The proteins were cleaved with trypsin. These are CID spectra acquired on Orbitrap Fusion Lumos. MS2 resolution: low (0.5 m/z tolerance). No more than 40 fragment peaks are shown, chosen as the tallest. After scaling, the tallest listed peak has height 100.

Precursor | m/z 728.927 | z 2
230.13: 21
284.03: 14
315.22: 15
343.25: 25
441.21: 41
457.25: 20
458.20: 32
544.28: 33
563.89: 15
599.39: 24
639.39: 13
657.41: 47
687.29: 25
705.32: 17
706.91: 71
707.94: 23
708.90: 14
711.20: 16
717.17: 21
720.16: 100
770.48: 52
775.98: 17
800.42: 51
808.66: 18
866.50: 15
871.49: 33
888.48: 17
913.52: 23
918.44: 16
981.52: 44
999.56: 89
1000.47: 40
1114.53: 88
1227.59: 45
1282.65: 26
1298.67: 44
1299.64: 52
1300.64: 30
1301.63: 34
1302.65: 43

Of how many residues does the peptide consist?
Residues: 10.

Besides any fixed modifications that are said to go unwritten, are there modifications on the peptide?
Yep: a TMT 6/10/11-plex tag on the N-terminus.

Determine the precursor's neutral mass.
First m/z − 1.00728, then × 2: 1455.839 Da.

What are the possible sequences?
{"[TMT6plex]-LNSILTQPWR": "99%"}

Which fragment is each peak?
- a1, 315.22
- b1, 343.25
- y3-NH3, 441.21
- b2, 457.25
- y3, 458.20
- b3, 544.28
- b4-H2O, 639.39
- b4, 657.41
- y5, 687.29
- p-H2O++, 720.16
- b5, 770.48
- y6, 800.42
- b6, 871.49
- y7, 913.52
- b7-H2O, 981.52
- b7, 999.56
- y8, 1000.47
- y9, 1114.53
- b9, 1282.65

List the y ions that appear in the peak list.
y3, y5, y6, y7, y8 and y9.

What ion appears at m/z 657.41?
m/z 657.41 = b4; the first 4 residues (LNSI), charge 1+.